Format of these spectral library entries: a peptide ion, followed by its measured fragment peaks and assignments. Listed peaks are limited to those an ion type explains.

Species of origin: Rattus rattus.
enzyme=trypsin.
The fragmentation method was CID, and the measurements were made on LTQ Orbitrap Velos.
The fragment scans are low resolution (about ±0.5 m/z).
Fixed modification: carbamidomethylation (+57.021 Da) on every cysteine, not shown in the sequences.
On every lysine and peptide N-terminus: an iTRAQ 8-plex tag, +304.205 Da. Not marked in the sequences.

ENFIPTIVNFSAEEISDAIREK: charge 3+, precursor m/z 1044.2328
434.40	17	b1 or y1-NH3
460.99	11	y5^2
548.30	17	b2
667.43	19	a3
695.43	61	b3
696.41	15	b3+i
736.59	12	y3
780.55	17	a4
808.54	100	b4
809.55	32	b4+i
920.69	32	y5
921.78	10	y5+i
1006.45	16	y15^2 or b6
1119.72	11	b7
1122.68	36	y7
1123.69	20	y7+i
1162.43	89	y18^2
1218.90	33	y19^2
1235.80	15	y8
1236.89	10	y8+i
1332.83	10	b9
1340.93	13	b21^2
1349.45	18	y21^2
1364.83	11	y9
1493.90	20	y10
1651.88	13	y12
1652.85	11	y12+i
Estimated confidence: almost certain

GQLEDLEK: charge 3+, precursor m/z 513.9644
290.73	4	y2^2
347.35	6	y3^2
366.88	8	b4^2
404.97	6	y4^2
424.38	31	b5^2
451.38	100	y1
452.33	12	y1+i
469.40	5	y5^2
480.95	38	b6^2
490.31	15	b2
536.47	6	b7-H2O^2
545.38	29	b7^2
562.36	11	y2-H2O
580.37	80	y2
581.37	15	y2+i
603.42	19	b3
604.41	3	b3+i
693.48	5	y3
732.47	19	b4
733.46	4	b4+i
808.48	8	y4
847.51	57	b5
848.48	19	b5+i
960.57	9	b6
Estimated confidence: almost certain

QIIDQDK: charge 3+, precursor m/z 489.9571
347.85	12	y3^2
387.97	22	b4^2
405.42	45	y4^2 or a1
433.37	52	b1
451.46	73	y1
452.49	16	y1+i
461.94	24	y5^2
509.41	24	b6^2 or y6-H2O^2
518.49	15	y6^2 or a2
546.38	100	b2
547.34	18	b2+i
566.37	59	y2
567.36	12	y2+i
659.52	64	b3
660.52	15	b3+i
694.46	15	y3
774.55	16	b4
775.53	6	b4+i
791.53	7	y4-H2O
792.50	9	y4-NH3
809.50	36	y4
810.48	11	y4+i
Estimated confidence: almost certain

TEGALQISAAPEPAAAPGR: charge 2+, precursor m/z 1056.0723
535.26	15	b2
592.35	15	b3
639.38	74	y7
640.41	15	y7+i
663.38	33	b4
776.51	29	b5
865.50	100	y9
866.48	32	y9+i
904.57	62	b6
905.58	18	b6+i
936.54	48	y10
937.51	18	y10+i
1007.54	30	y11
1008.54	14	y11+i
1017.62	47	b7
1018.59	16	b7+i
1086.62	14	b8-H2O
1094.55	87	y12
1095.58	42	y12+i
1104.61	17	b8
1157.64	25	b9-H2O
1175.59	18	b9
1207.65	45	y13
1208.66	25	y13+i
1246.68	71	b10
1247.75	27	b10+i
1318.66	15	y14-NH3
1335.68	30	y14
1336.64	15	y14+i
1448.69	20	y15
1449.74	16	y15+i
1472.77	19	b12
1576.83	29	y17
1577.78	20	y17+i
1705.79	21	y18
1706.76	16	y18+i
1782.87	19	b16
Estimated confidence: almost certain

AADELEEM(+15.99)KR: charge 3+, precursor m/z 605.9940
376.32	41	b1
442.34	16	y4^2
447.37	17	b2
562.32	100	b3
627.95	32	y7^2
691.39	50	b4
721.10	21	y9^2
933.44	29	b6
Estimated confidence: almost certain